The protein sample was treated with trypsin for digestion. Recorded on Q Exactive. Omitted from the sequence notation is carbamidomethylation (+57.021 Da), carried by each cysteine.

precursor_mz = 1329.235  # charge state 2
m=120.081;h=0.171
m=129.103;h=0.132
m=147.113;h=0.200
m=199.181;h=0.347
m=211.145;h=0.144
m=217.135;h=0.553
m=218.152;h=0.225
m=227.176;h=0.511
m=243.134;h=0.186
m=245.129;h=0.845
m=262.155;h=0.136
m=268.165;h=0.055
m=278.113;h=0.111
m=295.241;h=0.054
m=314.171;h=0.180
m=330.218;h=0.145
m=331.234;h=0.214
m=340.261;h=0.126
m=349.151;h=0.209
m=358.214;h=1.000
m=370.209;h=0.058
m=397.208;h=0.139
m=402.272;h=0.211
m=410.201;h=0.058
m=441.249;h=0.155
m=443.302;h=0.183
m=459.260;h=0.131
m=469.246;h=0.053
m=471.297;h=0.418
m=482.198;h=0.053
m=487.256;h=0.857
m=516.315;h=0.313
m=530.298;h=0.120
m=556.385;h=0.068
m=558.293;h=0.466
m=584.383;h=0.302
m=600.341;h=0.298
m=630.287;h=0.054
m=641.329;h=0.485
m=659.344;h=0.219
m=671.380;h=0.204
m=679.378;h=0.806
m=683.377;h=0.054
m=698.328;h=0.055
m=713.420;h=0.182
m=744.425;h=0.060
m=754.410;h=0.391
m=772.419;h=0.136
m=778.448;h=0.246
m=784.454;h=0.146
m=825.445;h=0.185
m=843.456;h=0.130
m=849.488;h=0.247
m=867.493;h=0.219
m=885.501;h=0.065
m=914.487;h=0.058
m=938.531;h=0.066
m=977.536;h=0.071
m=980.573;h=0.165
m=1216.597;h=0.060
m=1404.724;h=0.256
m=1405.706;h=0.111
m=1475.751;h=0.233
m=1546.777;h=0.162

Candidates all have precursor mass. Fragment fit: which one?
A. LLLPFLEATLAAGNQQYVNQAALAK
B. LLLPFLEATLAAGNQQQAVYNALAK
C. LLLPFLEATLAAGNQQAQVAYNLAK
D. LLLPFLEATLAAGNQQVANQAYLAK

Candidate B: LLLPFLEATLAAGNQQQAVYNALAK. b and y ions matched: 11 for A, 14 for B, 12 for C and 10 for D.

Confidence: very high
Peaks accounted for:
y1 147.11
y2 218.15
y3 331.23
y4 402.27
y5 516.32
y6 679.38
y7 778.45
y8 849.49
y9 977.54
y13 1404.72
y14 1475.75
b2 227.18
b3 340.26
b5 584.38
y1-18 129.10
b9-18 980.57
a2 199.18
a5 556.39
int(LEA) 314.17
int(YNA) 349.15
int(LPF) 358.21
int(NALA) 370.21
int(LLPF) 471.30
int(PFLE) 487.26
int(PFLEA) 558.29
int(PFLEAT) 659.34
F immonium 120.08